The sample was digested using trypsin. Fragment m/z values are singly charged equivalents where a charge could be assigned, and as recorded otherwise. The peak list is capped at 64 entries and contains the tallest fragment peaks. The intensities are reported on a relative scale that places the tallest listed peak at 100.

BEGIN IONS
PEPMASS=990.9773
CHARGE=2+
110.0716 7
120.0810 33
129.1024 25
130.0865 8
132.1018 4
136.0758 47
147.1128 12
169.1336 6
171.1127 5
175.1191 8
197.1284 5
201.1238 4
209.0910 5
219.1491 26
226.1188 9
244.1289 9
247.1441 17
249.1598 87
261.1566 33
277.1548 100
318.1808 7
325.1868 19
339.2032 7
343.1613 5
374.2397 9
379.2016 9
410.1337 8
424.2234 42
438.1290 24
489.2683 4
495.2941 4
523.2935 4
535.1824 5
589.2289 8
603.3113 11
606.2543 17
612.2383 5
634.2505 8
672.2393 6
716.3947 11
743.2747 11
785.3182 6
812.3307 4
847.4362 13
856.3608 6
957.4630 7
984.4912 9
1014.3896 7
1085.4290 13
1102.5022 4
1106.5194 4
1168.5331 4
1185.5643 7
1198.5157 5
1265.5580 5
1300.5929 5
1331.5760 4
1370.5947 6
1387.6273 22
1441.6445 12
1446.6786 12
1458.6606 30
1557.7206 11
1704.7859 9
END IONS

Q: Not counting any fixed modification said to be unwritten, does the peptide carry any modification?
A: None to report.

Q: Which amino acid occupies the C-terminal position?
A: Lysine, written K.

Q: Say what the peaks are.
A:
y1 147.1128
y2 261.1566
y3 374.2397
y4 489.2683
y5 603.3113
y6 716.3947
y7 847.4362
y8 984.4912
y10 1185.5643
y11 1300.5929
y12 1387.6273
y13 1458.6606
y14 1557.7206
y15 1704.7859
b2 277.1548
b3 424.2234
b4 523.2935
b11 1265.5580
y1-H2O 129.1024
y1-NH3 130.0865
y2-NH3 244.1289
y10-NH3 1168.5331
y12-NH3 1370.5947
y13-NH3 1441.6445
a2 249.1598
a4 495.2941
int(VA) 171.1127
int(FV-CO) 219.1491
int(FV) 247.1441
int(FVA) 318.1808
int(IND) 343.1613
H immonium 110.0716
F immonium 120.0810
Y immonium 136.0758

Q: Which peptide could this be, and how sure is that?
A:
  YIFVASDSNHMINDLNK, almost certain, 99%

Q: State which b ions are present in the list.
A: b2, b3, b4 and b11.

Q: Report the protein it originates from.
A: GDP-fucose protein O-fucosyltransferase 1 (SFRICE_003710, A0A2H1WR48, Spodoptera frugiperda), residues 293 to 309.

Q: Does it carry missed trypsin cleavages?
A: Missed sites: 0.